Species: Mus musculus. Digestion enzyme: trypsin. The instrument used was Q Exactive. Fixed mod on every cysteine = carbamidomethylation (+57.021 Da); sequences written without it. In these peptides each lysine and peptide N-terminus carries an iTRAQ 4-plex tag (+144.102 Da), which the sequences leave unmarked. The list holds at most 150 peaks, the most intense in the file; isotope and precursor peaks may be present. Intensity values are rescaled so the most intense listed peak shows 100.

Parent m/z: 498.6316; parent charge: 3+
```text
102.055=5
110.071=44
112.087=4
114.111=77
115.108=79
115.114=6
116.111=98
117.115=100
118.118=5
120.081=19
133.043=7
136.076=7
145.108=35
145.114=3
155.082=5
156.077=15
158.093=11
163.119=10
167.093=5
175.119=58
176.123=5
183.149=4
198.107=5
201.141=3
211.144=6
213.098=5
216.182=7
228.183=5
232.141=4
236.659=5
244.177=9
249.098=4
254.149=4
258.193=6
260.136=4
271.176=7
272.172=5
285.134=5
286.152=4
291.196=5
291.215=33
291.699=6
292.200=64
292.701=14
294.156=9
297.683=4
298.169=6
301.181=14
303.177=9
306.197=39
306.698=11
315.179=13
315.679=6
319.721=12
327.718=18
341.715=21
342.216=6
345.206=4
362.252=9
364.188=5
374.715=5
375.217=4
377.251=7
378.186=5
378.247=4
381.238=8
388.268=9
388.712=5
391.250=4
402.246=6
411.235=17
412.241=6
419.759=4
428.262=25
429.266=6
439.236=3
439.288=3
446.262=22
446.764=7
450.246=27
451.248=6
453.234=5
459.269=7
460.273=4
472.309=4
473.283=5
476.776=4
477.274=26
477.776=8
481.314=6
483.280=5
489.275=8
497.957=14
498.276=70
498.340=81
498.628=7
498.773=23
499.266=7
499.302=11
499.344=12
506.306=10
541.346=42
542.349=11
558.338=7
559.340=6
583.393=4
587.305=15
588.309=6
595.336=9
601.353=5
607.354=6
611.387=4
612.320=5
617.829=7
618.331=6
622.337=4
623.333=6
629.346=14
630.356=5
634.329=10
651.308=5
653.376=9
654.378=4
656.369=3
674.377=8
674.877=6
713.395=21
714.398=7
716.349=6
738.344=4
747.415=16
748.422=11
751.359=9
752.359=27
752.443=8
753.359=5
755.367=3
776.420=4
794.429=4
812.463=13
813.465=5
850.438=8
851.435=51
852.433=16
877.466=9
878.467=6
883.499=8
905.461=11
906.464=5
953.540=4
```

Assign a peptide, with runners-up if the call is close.
KGHAVGDIPGVR
Posterior probability: 99%

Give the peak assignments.
110.071 immonium H, 112.087 immonium R-NH3, 114.111 reporter, 115.108 reporter, 115.114 reporter, 116.111 reporter, 117.115 reporter, 118.118 reporter M+1, 145.108 cleaved tag, 158.093 y(1)-NH3, 175.119 y(1), 176.123 y(1) M+1, 254.149 int. PGV, 271.176 y(5)++, 297.683 b(3)-NH3++, 306.197 b(3)++, 306.698 b(3)++ M+1, 341.715 b(4)++, 342.216 b(4)++ M+1, 391.250 b(5)++, 411.235 y(4)-NH3, 412.241 y(4)-NH3 M+1, 419.759 b(6)++, 428.262 y(4), 429.266 y(4) M+1, 477.274 b(7)++, 477.776 b(7)++ M+1, 498.628 prec+++, 541.346 y(5), 542.349 y(5) M+1, 583.393 a(3), 611.387 b(3), 656.369 y(6), 713.395 y(7), 714.398 y(7) M+1, 812.463 y(8), 813.465 y(8) M+1, 883.499 y(9), 953.540 b(7)

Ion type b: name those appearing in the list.
b3, b4, b5, b6 and b7.

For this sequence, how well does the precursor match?
That is an error of +0.8 ppm, since the calculated m/z is 498.6312.

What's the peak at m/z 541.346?
The ion observed at m/z 541.346 is y(5). It represents the last 5 residues (IPGVR), charge 1+.